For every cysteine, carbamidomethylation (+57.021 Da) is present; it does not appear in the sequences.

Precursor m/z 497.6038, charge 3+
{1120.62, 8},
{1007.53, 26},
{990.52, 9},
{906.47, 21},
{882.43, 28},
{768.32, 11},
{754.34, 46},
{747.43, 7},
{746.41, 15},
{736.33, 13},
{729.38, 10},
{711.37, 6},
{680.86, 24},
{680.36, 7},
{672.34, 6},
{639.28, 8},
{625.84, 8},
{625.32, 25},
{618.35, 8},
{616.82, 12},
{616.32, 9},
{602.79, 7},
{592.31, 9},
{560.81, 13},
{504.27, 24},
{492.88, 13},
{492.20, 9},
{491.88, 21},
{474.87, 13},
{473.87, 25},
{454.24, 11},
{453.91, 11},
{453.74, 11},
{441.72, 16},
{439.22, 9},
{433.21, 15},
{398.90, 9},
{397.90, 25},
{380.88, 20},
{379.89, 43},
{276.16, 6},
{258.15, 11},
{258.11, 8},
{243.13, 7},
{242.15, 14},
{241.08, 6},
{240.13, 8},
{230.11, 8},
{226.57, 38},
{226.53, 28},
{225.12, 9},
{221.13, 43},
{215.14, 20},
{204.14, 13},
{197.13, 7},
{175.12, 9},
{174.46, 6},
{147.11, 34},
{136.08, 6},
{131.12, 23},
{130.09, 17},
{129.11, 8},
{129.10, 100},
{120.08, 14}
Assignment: IQELTGTRPYQGK
Match confidence: secure
Share of listed intensity explained: 36% | Bonds covered: 7 of 12 | Order not fixed by the main ion series: I1-Q2, G6-R8, P9-Q11
Identified fragments:
129.10: y1-H2O
147.11: y1
1007.53: y9
625.32: b6-NH3
504.27: y9 2+
906.47: y8
130.09: y1-NH3
242.15: b2
560.81: y10 2+
204.14: y2
616.82: y11-NH3 2+
454.24: y8 2+ M+1
453.74: y8 2+
225.12: b2-NH3
616.32: y11-H2O 2+
592.31: y5
1120.62: y10
129.11: immonium R
680.36: y12-H2O 2+
136.08: immonium Y

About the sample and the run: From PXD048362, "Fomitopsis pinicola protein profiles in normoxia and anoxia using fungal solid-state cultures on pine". In terms of species, the sample is from Fomitopsis pinicola. Proteins were cut into peptides with trypsin. The measurements were made on Orbitrap Exploris 480.